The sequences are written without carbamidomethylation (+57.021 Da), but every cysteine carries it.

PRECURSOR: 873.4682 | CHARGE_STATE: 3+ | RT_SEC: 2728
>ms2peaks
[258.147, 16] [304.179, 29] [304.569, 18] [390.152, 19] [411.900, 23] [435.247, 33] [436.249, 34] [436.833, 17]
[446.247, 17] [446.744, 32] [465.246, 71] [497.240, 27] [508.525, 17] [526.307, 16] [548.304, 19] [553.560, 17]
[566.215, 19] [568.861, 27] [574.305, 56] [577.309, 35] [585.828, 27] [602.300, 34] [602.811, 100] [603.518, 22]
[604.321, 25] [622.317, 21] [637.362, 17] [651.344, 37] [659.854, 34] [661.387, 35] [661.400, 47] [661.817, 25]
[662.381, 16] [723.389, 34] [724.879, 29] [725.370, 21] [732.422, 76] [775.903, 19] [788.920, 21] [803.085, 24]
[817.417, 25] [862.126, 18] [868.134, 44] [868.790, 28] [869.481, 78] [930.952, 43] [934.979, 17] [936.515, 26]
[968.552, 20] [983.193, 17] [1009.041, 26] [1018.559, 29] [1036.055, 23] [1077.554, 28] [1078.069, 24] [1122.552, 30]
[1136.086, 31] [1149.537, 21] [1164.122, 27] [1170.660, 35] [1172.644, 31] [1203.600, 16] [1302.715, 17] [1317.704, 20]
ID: VIHDHFGIVEGLMTTVHAITATQK (confidence 99%)
Elemental formula: C117H188N32O34S
Theoretical neutral mass: 2617.3686 Da
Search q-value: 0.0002
Neutral mass: 2617.383 Da
Ions assigned: 602.81 b11++, 869.48 y8, 732.42 y7, 465.25 b4, 574.31 b10++, 651.34 y12++, 661.39 y6, 577.31 y11-NH3++, 1170.66 y11, 602.30 b5, 435.25 y8++, 724.88 b13++, 1018.56 b9, 1077.55 y20++, 585.83 y11++, 1009.04 y19++, 1036.06 b19++, 968.55 y9, 1317.70 b12, 390.15 internal HDH, 548.30 y5, 934.98 b17-H2O++, 258.15 y2-NH3, 526.31 y10-H2O++, 1203.60 y22++

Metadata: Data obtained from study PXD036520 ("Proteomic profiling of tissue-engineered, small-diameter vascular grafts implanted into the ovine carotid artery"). Species of origin: Ovis aries. The sample was digested using trypsin. The data come from timsTOF Pro.